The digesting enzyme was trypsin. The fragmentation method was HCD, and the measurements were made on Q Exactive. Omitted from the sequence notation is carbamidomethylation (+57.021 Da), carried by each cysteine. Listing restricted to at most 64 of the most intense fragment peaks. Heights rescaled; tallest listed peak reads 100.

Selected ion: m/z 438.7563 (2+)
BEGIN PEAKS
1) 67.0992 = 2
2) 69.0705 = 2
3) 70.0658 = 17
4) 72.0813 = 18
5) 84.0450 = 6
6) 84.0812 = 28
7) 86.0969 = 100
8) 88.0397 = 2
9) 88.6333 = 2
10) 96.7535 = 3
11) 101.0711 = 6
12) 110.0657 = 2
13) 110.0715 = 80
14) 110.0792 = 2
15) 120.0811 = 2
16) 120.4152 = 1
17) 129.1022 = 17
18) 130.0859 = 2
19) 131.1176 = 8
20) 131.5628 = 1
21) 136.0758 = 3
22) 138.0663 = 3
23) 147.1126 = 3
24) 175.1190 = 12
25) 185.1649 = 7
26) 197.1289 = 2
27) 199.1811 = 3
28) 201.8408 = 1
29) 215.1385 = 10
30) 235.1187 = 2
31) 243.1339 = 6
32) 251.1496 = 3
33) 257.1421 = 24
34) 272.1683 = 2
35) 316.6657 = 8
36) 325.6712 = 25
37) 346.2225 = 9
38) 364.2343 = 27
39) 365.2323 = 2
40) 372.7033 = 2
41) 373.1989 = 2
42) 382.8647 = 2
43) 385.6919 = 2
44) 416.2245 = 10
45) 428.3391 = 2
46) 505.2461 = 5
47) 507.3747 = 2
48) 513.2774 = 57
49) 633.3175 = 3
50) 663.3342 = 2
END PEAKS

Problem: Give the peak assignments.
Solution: 70.07 Imm-P; 86.10 Imm-L/I; 110.07 Imm-H; 175.12 y1+; 199.18 a2+; 235.12 internal-HP; 251.15 internal-LH; 257.14 y5++; 316.67 y6-H2O++; 325.67 y6++; 346.22 b3-H2O+; 364.23 b3+; 416.22 y4+; 513.28 y5+

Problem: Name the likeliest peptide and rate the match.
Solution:
- LLHPPSGR: fairly high